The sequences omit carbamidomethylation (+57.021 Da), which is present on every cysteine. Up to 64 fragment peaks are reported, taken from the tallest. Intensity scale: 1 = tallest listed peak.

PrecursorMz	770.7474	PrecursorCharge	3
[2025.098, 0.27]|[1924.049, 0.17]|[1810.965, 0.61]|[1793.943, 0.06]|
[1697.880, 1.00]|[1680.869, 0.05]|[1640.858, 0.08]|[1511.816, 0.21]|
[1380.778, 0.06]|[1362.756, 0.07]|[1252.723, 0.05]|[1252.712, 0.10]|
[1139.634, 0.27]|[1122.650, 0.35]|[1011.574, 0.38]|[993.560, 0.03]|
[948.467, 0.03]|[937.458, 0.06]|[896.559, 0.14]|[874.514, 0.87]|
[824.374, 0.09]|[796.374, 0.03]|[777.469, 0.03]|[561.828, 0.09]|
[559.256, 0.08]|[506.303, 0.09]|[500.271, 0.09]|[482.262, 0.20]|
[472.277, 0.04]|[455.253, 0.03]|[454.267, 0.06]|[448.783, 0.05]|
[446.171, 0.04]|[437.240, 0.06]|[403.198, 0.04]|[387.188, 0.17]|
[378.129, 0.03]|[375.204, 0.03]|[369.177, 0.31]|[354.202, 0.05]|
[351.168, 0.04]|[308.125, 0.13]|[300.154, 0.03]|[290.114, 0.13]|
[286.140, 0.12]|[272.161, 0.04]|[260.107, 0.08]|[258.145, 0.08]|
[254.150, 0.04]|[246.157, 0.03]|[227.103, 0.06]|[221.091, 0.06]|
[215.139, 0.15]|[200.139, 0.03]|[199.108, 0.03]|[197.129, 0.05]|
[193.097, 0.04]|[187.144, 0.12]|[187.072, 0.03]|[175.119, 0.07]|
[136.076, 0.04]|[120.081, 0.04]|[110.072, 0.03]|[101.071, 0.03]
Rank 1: DGITLLGEMQIQHPTAVFIAR
Posterior probability: 0.99
Could also be: n/a
Mods: none
Molecular formula: C103H168N28O30S
Calculated mass: 2309.2202 Da
Cleavages seen: 14 of 20
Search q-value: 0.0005
Protein: T-complex protein 1, zeta subunit, putative (Tb11.02.0750, Q386I7)
Position in protein: 61-81
Species: Trypanosoma brucei
Neutral mass: 2309.220 Da
Peak identities:
Imm-Q	101.071
Imm-H	110.072
Imm-F	120.081
y1	175.119
int(GE)	187.072
int(IT-CO)	187.144
int(IT-H2O)	197.129
int(PT)	199.108
int(IT)	215.139
y2	246.157
int(GIT-H2O)	254.150
a3	258.145
int(MQ)	260.107
int(GIT)	272.161
b3	286.140
int(LGE)	300.154
b4-H2O	369.177
b4	387.188
int(GEMQ)	446.171
a5	472.277
b5-H2O	482.262
b5	500.271
y7	777.469
y8	874.514
y9-H2O	993.560
y9	1011.574
y10	1139.634
y11	1252.712
y12-H2O	1362.756
y12	1380.778
y13	1511.816
y14	1640.858
y15	1697.880
y16-NH3	1793.943
y16	1810.965
y17	1924.049
y18	2025.098

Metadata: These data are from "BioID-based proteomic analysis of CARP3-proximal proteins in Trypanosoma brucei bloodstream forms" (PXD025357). The material is from Trypanosoma brucei. Sample conditions: material: cells; time: bloodstream form. The digesting enzyme was trypsin. Which instrument? Q Exactive. Where isotope peaks gave a fragment's charge, it was converted to its singly charged m/z.